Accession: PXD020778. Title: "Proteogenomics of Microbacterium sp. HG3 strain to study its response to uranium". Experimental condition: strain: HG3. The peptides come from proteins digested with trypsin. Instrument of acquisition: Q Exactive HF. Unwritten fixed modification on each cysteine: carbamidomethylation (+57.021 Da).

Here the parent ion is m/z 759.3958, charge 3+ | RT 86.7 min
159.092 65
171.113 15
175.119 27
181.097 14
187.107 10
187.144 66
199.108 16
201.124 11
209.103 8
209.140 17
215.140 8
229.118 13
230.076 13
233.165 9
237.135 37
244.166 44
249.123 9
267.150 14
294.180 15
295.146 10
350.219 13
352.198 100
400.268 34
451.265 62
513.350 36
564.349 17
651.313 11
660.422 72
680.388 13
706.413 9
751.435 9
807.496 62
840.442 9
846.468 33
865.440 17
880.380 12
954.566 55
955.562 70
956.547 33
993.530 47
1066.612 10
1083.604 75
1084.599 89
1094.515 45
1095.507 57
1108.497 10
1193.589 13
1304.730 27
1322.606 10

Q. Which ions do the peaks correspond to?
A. b3 352.198; y8+i 1084.599; y8 1083.604; y5 660.422; a2 187.144; y6 807.496; b4 451.265; y7 954.566; b10 1094.515; y2 244.166; int. HV 237.135; y4 513.350; y3 400.268; b8 865.440; int. HV-CO 209.140; b5 564.349; int. FF-CO 267.150; int. ID 229.118; b11 1193.589; int. DN 230.076; int. LHV 350.219; int. ID-CO 201.124; b12 1322.606; int. FF 295.146; b2 215.140

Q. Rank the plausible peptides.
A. TLHVIDADNDVEFFFLRPK (prob. 0.99)

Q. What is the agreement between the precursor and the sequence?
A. The calculated m/z is 759.3952, so the error is +0.8 ppm.

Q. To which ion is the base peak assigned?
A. m/z 352.198 corresponds to b3, i.e. the first 3 residues (TLH), charge 1+.